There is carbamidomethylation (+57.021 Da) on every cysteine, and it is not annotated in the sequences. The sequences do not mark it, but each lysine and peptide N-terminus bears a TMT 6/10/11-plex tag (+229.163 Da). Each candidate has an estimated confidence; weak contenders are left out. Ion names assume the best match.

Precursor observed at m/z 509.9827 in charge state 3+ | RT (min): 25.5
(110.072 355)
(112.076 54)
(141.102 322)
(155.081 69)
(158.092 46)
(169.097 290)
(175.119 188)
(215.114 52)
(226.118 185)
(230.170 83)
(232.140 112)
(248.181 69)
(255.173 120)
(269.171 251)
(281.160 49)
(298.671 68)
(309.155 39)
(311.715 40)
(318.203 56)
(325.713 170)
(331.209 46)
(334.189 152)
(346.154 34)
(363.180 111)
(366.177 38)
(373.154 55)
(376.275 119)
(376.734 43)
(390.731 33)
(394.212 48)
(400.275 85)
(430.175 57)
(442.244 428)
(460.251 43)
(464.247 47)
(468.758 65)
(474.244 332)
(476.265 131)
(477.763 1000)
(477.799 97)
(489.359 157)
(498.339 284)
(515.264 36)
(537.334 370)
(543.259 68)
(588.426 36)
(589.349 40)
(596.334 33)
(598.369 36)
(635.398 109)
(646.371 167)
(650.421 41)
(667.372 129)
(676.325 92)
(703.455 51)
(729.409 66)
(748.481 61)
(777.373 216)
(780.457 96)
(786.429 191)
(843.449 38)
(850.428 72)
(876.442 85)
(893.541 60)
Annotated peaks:
- 110.072: H immonium
- 498.339: y4
- 175.119: y1
- 334.189: b5++
- 667.372: b5
- 635.398: y5
- 780.457: b6
- 230.170: tag ion
- 298.671: b4++
- 748.481: y6
- 893.541: b7
- 318.203: y5++
- 158.092: y1-NH3
- 390.731: b6++
- 596.334: b4
Putative IDs: {"HTGAAIIHPLLR": 0.99}
Modified residues: only the fixed ones
Calculated monoisotopic mass: 1526.9248 Da
Precursor mass error: +0.9 ppm
Backbone bonds with an ion: 6 of 11

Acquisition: The sample material stems from Oceanidesulfovibrio marinus. Sample details: run type: fraction series; strain: CS1; material: cells. The digesting enzyme was trypsin. For these measurements the instrument was Q Exactive Plus and fragmentation was done by HCD.